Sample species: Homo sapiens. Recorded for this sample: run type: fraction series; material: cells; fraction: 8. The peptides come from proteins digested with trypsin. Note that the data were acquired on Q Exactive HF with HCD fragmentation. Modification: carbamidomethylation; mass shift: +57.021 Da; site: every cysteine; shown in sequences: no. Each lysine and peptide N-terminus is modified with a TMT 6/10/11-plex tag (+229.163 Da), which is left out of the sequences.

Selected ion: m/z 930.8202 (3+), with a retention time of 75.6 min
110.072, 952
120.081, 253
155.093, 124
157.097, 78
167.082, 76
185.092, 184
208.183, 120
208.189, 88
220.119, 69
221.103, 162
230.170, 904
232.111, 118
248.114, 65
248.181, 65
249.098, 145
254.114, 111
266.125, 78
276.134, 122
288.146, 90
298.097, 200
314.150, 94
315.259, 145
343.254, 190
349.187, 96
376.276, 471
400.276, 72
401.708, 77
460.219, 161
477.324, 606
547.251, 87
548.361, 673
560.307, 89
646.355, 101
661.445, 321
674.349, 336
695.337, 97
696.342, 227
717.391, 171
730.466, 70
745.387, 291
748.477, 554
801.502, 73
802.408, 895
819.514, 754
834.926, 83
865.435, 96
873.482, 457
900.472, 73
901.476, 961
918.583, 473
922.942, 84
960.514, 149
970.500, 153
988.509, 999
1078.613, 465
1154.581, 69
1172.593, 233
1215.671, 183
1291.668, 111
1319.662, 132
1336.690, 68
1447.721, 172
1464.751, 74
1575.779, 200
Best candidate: LGCNAGVSPSFQQHCVASLATK (near certain)
Theoretical neutral mass: 2789.4358 Da
Error: +1.0 ppm
Explained intensity: 85%
Backbone bonds with an ion: 20 of 21
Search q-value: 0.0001
Precursor neutral mass: 2789.439 Da
Order taken from the database: P9-S10
Interpreted peaks: immonium H at 110.072, immonium F at 120.081, int. GV at 157.097, int. SP-H2O at 167.082, int. SP at 185.092, intact tag at 230.170, int. QH at 266.125, int. FQ at 276.134, int. HC at 298.097, a(1) at 315.259, b(1) at 343.254, y(1) at 376.276, b(2) at 400.276, int. PSFQ at 460.219, y(2) at 477.324, y(3) at 548.361, b(3) at 560.307, a(4) at 646.355, y(4) at 661.445, b(4) at 674.349, a(5) at 717.391, y(5)-H2O at 730.466, b(5) at 745.387, y(5) at 748.477, y(6)-H2O at 801.502, b(6) at 802.408, y(6) at 819.514, a(7) at 873.482, b(7) at 901.476, y(7) at 918.583, a(8) at 960.514, b(8)-H2O at 970.500, b(8) at 988.509, y(8) at 1078.613, b(10)-H2O at 1154.581, b(10) at 1172.593, y(9) at 1215.671, a(11) at 1291.668, b(11) at 1319.662, b(12) at 1447.721, b(13) at 1575.779